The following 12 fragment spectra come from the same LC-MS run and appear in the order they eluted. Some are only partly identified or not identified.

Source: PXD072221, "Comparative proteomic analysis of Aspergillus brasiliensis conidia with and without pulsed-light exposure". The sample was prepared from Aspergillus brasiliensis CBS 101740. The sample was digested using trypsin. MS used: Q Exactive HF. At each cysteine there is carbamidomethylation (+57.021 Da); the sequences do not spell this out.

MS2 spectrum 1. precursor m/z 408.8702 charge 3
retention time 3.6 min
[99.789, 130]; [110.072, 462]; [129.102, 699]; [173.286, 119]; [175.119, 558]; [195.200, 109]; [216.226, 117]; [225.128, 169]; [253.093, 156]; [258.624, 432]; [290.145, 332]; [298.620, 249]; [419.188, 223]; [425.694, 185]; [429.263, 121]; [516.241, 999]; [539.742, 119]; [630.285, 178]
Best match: KLDHTNPEDR
Estimated confidence: 99%
Formula: C50H81N17O19
Measured neutral mass: 1223.589 Da
Marked peaks:
| m/z | ion |
|---|---|
| 110.072 | Imm-H |
| 175.119 | y1+ |
| 253.093 | internal DH |
| 258.624 | y4++ |
| 290.145 | y2+ |
| 419.188 | y3+ |
| 425.694 | y7-H2O++ |
| 516.241 | y4+ |
| 630.285 | y5+ |

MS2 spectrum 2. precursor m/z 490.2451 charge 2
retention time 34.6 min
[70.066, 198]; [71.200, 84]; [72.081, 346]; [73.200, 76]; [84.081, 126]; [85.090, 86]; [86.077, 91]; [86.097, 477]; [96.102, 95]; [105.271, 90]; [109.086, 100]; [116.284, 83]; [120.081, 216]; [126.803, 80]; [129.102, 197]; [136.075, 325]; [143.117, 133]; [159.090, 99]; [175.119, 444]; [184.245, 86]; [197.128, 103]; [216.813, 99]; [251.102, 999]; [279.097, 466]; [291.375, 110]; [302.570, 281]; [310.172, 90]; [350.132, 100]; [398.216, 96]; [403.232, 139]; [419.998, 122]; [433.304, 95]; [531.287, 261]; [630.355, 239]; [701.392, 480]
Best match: DYAVQIDR
Estimated confidence: 99%
Formula: C42H66N12O15
Measured neutral mass: 978.476 Da
Marked peaks:
| m/z | ion |
|---|---|
| 72.081 | Imm-V |
| 86.097 | Imm-L/I |
| 136.075 | Imm-Y |
| 175.119 | y1+ |
| 251.102 | a2+ |
| 279.097 | b2+ |
| 350.132 | b3+ |
| 403.232 | y3+ |
| 531.287 | y4+ |
| 630.355 | y5+ |
| 701.392 | y6+ |

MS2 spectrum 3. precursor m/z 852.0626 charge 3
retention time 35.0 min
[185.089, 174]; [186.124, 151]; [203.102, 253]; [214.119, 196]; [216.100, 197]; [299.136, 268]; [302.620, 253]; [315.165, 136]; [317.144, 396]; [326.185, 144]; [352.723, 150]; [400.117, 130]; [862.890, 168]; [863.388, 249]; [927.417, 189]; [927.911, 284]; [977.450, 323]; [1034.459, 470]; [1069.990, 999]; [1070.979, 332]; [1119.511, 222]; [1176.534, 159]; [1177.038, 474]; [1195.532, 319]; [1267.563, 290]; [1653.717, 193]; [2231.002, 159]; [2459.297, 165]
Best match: TTNVADVEASGDKAYEEGYHQAAK
Estimated confidence: 90%
Formula: C108H164N30O42
Measured neutral mass: 2553.166 Da
Marked peaks:
| m/z | ion |
|---|---|
| 185.089 | b2-H2O+ |
| 186.124 | internal NV-CO |
| 203.102 | b2+ |
| 214.119 | internal NV |
| 299.136 | b3-H2O+ |
| 315.165 | internal TNV |
| 317.144 | b3+ |
| 862.890 | y16++ |
| 863.388 | y16++ isotope |
| 927.417 | y17++ |
| 927.911 | y17++ isotope |
| 1034.459 | y19++ |
| 1069.990 | y20++ |
| 1119.511 | y21++ |
| 1176.534 | y22++ |
| 1195.532 | y10+ |

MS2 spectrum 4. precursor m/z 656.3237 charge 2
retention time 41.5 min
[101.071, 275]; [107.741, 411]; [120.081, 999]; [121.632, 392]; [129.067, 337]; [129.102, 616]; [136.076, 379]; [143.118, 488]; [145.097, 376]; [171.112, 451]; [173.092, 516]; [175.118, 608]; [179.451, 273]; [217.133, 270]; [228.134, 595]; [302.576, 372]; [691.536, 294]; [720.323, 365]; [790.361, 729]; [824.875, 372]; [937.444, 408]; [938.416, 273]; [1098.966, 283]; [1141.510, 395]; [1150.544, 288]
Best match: VAGFFAENETAR
Estimated confidence: 90%
Formula: C58H86N16O19
Measured neutral mass: 1310.633 Da
Marked peaks:
| m/z | ion |
|---|---|
| 101.071 | internal AG-CO |
| 120.081 | Imm-F |
| 129.067 | internal AG |
| 143.118 | a2+ |
| 145.097 | internal TA-CO |
| 171.112 | b2+ |
| 173.092 | internal TA |
| 175.118 | y1+ |
| 228.134 | b3+ |
| 790.361 | y7+ |
| 937.444 | y8+ |
| 1141.510 | y10+ |

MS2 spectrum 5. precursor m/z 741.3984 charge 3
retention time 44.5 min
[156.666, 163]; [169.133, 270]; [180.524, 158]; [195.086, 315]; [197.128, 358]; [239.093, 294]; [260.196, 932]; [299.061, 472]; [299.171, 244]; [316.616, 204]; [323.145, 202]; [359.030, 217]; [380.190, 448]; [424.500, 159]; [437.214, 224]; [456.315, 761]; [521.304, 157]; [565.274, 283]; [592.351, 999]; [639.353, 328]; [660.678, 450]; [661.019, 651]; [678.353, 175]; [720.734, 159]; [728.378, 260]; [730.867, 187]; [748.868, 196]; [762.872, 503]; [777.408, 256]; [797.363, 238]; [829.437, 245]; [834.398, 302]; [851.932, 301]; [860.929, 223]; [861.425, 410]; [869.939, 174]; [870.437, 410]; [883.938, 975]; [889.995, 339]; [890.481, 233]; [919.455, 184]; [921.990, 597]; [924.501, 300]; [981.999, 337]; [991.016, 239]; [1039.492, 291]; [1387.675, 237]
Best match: LEHGQLVM[Oxidation]DPNRFGGVPVIK
Estimated confidence: 90%
Formula: C99H160N28O28S
Measured neutral mass: 2221.173 Da
Marked peaks:
| m/z | ion |
|---|---|
| 169.133 | internal VP-CO |
| 195.086 | internal HG |
| 197.128 | internal VP |
| 260.196 | y2+ |
| 299.171 | internal GQL |
| 323.145 | internal HGQ |
| 380.190 | b3+ |
| 437.214 | b4+ |
| 456.315 | y4+ |
| 565.274 | b5+ |
| 592.351 | y11++ |
| 678.353 | b6+ |
| 797.363 | b14-NH3++ |
| 834.398 | b15++ |
| 883.938 | b16++ |
| 889.995 | y17-CH4SO++ |
| 921.990 | y17++ |
| 981.999 | b18++ |
| 1039.492 | b9+ |

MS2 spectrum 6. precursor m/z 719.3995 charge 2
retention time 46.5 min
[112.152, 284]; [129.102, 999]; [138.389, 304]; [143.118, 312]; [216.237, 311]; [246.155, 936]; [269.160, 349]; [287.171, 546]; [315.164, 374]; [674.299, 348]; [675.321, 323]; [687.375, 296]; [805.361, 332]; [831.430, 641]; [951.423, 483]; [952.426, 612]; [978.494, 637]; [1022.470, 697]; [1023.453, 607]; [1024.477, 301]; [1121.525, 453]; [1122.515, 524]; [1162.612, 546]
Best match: KFAIFGSPISQSR
Estimated confidence: 90%
Formula: C66H104N18O18
Measured neutral mass: 1436.784 Da
Marked peaks:
| m/z | ion |
|---|---|
| 687.375 | y6+ |
| 831.430 | y8+ |
| 978.494 | y9+ |
| 1162.612 | y11+ |

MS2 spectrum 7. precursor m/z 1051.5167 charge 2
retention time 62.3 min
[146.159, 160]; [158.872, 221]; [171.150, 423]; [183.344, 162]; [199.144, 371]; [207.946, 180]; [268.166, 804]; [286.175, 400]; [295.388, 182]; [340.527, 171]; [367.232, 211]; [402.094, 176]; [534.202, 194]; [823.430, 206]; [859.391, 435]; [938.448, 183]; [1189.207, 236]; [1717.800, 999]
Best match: VVSVPCFEVFDAQDKAYK
Estimated confidence: 90%
Formula: C96H144N22O29S
Measured neutral mass: 2101.019 Da
Marked peaks:
| m/z | ion |
|---|---|
| 171.150 | a2+ |
| 199.144 | b2+ |
| 268.166 | b3-H2O+ |
| 286.175 | b3+ |
| 367.232 | b4-H2O+ |
| 534.202 | internal PCFE |
| 823.430 | y7+ |
| 859.391 | y14++ |
| 938.448 | y8+ |
| 1717.800 | y14+ |

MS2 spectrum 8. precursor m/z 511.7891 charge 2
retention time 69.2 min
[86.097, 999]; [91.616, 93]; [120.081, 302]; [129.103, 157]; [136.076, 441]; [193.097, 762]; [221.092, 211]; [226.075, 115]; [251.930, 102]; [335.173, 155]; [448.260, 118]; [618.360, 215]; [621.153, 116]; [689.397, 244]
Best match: GYLAGLLGMK
Estimated confidence: 99%
Formula: C47H79N11O12S
Measured neutral mass: 1021.564 Da
Marked peaks:
| m/z | ion |
|---|---|
| 86.097 | Imm-L/I |
| 129.103 | y1-H2O+ |
| 136.076 | Imm-Y |
| 193.097 | a2+ |
| 221.092 | b2+ |
| 335.173 | y3+ |
| 448.260 | y4+ |
| 618.360 | y6+ |
| 689.397 | y7+ |

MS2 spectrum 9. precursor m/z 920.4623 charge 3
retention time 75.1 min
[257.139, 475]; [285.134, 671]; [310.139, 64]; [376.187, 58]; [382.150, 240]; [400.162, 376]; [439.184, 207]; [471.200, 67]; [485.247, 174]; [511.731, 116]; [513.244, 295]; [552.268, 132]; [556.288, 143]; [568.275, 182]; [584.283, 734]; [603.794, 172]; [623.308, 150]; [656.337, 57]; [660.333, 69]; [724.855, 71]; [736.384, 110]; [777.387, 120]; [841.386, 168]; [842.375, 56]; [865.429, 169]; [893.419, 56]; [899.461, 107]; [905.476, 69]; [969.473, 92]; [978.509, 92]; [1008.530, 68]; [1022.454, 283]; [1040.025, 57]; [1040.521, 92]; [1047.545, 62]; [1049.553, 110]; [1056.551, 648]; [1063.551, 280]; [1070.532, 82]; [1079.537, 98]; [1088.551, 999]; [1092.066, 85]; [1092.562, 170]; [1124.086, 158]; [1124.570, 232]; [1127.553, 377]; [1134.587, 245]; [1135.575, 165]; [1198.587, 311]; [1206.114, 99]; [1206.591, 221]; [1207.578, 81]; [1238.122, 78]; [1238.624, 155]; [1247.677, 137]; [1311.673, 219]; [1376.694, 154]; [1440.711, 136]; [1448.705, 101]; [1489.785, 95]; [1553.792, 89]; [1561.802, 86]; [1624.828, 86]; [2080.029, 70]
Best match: HFDIAPPDELALELAGTKYENM[Oxidation]LR
Estimated confidence: 99%
Formula: C123H191N31O39S
Measured neutral mass: 2758.365 Da
Marked peaks:
| m/z | ion |
|---|---|
| 257.139 | a2+ |
| 285.134 | b2+ |
| 310.139 | internal PPD |
| 376.187 | internal FDI |
| 382.150 | b3-H2O+ |
| 400.162 | b3+ |
| 439.184 | internal PPDE |
| 485.247 | y7++ |
| 511.731 | b9++ |
| 513.244 | b4+ |
| 552.268 | internal PPDEL |
| 556.288 | a5+ |
| 568.275 | b10++ |
| 584.283 | b5+ |
| 603.794 | b11++ |
| 623.308 | internal PPDELA |
| 656.337 | y11++ |
| 660.333 | b12++ |
| 724.855 | b13++ |
| 777.387 | y6-CH4SO+ |
| 841.386 | y6+ |
| 893.419 | b8+ |
| 969.473 | y7+ |
| 1022.454 | b9+ |
| 1040.025 | y18++ |
| 1040.521 | y18++ isotope |
| 1056.551 | y19-CH4SO++ |
| 1063.551 | y9-CH4SO+ |
| 1070.532 | y8+ |
| 1079.537 | y19-H2O++ |
| 1088.551 | y19++ |
| 1127.553 | y9+ |
| 1134.587 | y10-CH4SO+ |
| 1198.587 | y10+ |
| 1206.591 | b11+ |
| 1238.122 | y22++ |
| 1238.624 | y22++ isotope |
| 1247.677 | y11-CH4SO+ |
| 1311.673 | y11+ |
| 1440.711 | y12+ |
| 1448.705 | b13+ |
| 1553.792 | y13+ |
| 1561.802 | b14+ |
| 1624.828 | y14+ |

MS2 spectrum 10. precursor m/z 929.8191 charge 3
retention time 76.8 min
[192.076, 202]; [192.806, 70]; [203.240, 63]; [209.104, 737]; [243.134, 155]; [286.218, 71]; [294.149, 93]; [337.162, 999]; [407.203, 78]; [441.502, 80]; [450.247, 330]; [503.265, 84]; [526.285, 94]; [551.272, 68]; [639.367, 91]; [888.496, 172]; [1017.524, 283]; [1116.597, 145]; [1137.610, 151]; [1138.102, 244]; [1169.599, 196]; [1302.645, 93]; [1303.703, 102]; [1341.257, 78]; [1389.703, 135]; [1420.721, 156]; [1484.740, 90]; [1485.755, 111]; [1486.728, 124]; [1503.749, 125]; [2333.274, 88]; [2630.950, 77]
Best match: AHQIPITDVLTNPSHLQLLESWM[Oxidation]K
Estimated confidence: 60%
Not ruled out: something unlisted, 40%
Measured neutral mass: 2786.435 Da
Marked peaks:
| m/z | ion |
|---|---|
| 209.104 | b2+ |
| 243.134 | internal LE |
| 294.149 | y2+ |
| 337.162 | b3+ |
| 450.247 | b4+ |
| 503.265 | y4-CH4SO+ |
| 526.285 | internal PITDV |
| 1303.703 | b12+ |

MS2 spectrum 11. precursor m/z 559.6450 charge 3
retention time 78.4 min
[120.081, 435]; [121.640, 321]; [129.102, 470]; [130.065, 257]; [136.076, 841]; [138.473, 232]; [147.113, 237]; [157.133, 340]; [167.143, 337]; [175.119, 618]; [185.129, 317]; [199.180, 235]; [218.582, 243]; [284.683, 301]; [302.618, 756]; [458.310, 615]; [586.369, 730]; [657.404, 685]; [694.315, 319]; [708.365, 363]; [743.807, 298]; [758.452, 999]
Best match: LAYTDEILTAQGLIR
Estimated confidence: 90%
Formula: C75H125N19O24
Measured neutral mass: 1675.913 Da
Marked peaks:
| m/z | ion |
|---|---|
| 136.076 | Imm-Y |
| 157.133 | a2+ |
| 175.119 | y1+ |
| 185.129 | b2+ |
| 458.310 | y4+ |
| 586.369 | y5+ |
| 657.404 | y6+ |
| 758.452 | y7+ |

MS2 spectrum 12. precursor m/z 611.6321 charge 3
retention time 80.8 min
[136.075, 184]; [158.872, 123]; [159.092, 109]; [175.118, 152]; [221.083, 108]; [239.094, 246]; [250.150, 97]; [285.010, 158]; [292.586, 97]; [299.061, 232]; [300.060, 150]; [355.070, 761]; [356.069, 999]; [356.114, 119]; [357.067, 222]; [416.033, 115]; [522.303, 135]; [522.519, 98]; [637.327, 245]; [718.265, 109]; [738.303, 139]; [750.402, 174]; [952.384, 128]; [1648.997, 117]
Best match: DGAHEEVMTILDLYAR
Estimated confidence: 90%
Formula: C79H125N21O27S
Measured neutral mass: 1831.874 Da
Marked peaks:
| m/z | ion |
|---|---|
| 136.075 | Imm-Y |
| 175.118 | y1+ |
| 522.303 | y4+ |
| 637.327 | y5+ |
| 738.303 | b7+ |
| 750.402 | y6+ |
| 952.384 | b9-H2O+ |